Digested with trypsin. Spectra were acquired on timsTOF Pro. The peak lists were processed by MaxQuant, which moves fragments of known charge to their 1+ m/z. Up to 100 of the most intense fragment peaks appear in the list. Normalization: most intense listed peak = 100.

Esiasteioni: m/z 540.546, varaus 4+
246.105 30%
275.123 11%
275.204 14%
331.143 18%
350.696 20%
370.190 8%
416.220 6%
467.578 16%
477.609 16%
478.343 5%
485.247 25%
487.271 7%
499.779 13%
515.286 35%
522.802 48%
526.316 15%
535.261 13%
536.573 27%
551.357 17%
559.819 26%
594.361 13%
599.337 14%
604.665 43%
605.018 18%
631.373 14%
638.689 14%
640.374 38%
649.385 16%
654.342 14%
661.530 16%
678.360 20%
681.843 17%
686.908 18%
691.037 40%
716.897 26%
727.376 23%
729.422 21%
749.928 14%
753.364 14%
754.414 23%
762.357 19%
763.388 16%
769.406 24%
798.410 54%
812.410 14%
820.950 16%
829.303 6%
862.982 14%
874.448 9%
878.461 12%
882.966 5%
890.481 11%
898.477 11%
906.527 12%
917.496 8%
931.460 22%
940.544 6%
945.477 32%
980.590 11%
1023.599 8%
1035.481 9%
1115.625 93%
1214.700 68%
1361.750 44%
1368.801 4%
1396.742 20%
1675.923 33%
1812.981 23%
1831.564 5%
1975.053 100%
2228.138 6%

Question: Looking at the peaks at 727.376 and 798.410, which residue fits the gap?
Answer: Gap 71.034: alanine (A), residue mass 71.037.

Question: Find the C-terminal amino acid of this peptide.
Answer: K, that is, lysine.

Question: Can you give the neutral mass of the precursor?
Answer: First m/z − 1.00728, then × 4: 2158.155 Da.

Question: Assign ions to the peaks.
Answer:
275.204 y2
485.247 b4
522.802 y8++
551.357 y4
599.337 y10-NH3++
604.665 y15+++
716.897 y12++
727.376 b6
769.406 b13++
798.410 b7
945.477 b8
980.590 y8-CH4SO
1115.625 y9
1214.700 y10
1361.750 y11
1368.801 y12-CH4SO
1975.053 y16

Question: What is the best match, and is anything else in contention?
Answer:
* AIYHLEAFVAKFM[Oxidation]ALYKK (high, 99%)

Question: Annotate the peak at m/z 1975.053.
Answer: That peak, m/z 1975.053, is y16: the last 16 residues (YHLEAFVAKFMALYKK), charge 1+.